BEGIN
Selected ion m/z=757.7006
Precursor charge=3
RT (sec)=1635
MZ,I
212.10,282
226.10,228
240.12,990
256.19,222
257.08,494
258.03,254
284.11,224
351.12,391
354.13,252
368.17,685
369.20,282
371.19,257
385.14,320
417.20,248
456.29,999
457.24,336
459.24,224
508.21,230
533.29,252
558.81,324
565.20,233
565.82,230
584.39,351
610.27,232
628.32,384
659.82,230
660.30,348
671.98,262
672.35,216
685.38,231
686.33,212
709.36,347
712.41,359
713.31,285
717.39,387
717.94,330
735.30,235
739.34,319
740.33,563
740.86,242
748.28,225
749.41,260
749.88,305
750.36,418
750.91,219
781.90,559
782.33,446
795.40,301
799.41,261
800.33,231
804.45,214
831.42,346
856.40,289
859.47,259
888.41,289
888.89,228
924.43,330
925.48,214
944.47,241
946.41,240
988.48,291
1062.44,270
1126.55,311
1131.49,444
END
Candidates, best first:
1) [-17.0265]-QQQQNVEDAMKEM[+15.9949]QKPLAR - confident
Modified residues: cyclisation to pyroglutamate on the N-terminus and oxidation on M13
Chemical formula: C93H155N29O33S2
Monoisotopic mass: 2270.0784 Da
Mass error: +0.7 ppm
Matched intensity: 38%
Source protein: BUD13 homolog (BUD13, Q9BRD0)
Residues: 506-524
Neutral mass: 2270.080 Da
Order not fixed by the main ion series: Q1-Q2, A9-M10, P16-R19
Peak assignments:
212.10: a2
240.12: b2
351.12: b3-17
368.17: b3
456.29: y4
457.24: y4+i
558.81: y9^2
584.39: y5
610.27: b5
660.30: y11^2
709.36: b6
712.41: y6
717.39: y12^2
781.90: y13^2
831.42: y14^2
859.47: y7
888.41: y15^2
988.48: y8

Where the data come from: This sample is of Homo sapiens origin. The protease used was trypsin. Mass spectrometer: LTQ Orbitrap. Fragmentation method: HCD. Expect fragment mass errors of up to 0.5 m/z.